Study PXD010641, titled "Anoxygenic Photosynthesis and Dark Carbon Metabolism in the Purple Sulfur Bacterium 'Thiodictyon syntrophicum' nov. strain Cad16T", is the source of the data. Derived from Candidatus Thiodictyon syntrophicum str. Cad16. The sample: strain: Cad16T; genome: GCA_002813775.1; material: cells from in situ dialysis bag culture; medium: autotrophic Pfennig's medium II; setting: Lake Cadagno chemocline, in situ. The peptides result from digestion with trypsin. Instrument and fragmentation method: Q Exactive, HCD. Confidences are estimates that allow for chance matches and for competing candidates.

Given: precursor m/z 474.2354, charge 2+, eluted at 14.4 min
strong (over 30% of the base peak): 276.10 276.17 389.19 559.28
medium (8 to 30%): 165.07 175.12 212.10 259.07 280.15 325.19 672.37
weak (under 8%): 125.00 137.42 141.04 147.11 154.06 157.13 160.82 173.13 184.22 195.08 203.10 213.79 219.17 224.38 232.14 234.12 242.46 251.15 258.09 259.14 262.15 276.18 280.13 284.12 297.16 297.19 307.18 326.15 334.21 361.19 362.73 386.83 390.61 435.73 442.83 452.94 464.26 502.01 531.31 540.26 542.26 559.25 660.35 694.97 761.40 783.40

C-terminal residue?
Arginine, i.e. R.

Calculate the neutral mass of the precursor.
M = (m/z − 1.00728) × 2 = 946.456 Da.

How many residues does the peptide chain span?
It contains 8 residues.

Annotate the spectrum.
559.28 (y(5)); 276.17 (y(2)); 389.19 (b(3)); 276.10 (b(2)); 325.19 (b(3)-CH4SO); 672.37 (y(6)); 259.07 (b(2)-NH3); 175.12 (y(1)); 280.15 (y(5) 2+); 212.10 (b(2)-CH4SO); 284.12 (int PAD); 783.40 (y(7)-NH3); 361.19 (a(3)); 542.26 (y(5)-NH3); 259.14 (y(2)-NH3); 258.09 (b(2)-H2O)

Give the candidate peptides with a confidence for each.
1. M(ox)QIPADTR (very strong, 99%)

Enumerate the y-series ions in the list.
y1, y2, y5 and y6.

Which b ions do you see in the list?
b2 and b3.

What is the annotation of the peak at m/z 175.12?
Peak at m/z 175.12, assigned y(1): the last residue (R), charge 1+.

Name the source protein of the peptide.
Fructose-1,6-bisphosphatase class 1 (fbp, A0A2K8UEU4), residues 197 to 204.